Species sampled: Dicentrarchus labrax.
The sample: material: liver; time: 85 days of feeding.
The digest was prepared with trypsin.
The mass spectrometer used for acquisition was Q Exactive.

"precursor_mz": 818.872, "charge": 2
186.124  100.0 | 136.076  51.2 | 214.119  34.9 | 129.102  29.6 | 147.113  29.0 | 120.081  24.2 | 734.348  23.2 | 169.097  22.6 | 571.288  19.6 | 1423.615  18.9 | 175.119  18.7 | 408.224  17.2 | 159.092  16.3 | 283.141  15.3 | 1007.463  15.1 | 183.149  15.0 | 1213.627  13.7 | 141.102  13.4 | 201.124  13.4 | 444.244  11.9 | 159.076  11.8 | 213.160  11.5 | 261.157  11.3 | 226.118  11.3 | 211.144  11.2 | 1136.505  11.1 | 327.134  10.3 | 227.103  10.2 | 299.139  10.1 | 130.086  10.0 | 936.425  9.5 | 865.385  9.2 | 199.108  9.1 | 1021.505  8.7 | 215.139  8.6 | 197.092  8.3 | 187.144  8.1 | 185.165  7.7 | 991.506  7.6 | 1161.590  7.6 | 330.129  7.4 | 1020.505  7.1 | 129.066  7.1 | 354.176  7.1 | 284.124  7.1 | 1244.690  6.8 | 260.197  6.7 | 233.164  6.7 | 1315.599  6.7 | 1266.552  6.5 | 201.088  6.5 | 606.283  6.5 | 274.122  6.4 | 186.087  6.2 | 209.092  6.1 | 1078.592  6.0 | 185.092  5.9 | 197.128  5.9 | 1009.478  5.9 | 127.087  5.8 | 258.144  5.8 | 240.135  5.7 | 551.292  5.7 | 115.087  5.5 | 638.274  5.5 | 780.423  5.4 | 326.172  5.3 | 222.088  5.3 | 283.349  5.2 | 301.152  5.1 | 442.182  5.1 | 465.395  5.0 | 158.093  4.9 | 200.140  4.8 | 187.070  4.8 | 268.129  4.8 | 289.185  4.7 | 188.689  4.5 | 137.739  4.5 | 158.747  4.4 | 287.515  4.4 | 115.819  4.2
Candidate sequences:
1) NVSAEEAAMYYFNK, 0.99
Modifications: none; Elemental formula: C73H105N17O24S; Monoisotopic mass: 1635.7239 Da; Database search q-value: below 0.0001; Precursor neutral mass: 1635.729 Da; Stretches of unproven order: N1-V2, A4-E5
What each peak is: 120.081 = imm. F, 129.102 = y1-18, 130.086 = y1-17, 136.076 = imm. Y, 147.113 = y1, 159.076 = internal-SA, 186.124 = a2, 197.092 = b2-17, 201.088 = internal-AE, 214.119 = b2, 240.135 = internal-VSA-18, 258.144 = internal-VSA, 261.157 = y2, 274.122 = internal-AAM, 283.141 = b3-18, 284.124 = b3-17, 299.139 = internal-YY-28, 301.152 = b3, 327.134 = internal-YY, 330.129 = internal-AEE, 354.176 = b4-18, 408.224 = y3, 571.288 = y4, 734.348 = y5, 865.385 = y6, 936.425 = y7, 1007.463 = y8, 1136.505 = y9, 1423.615 = y12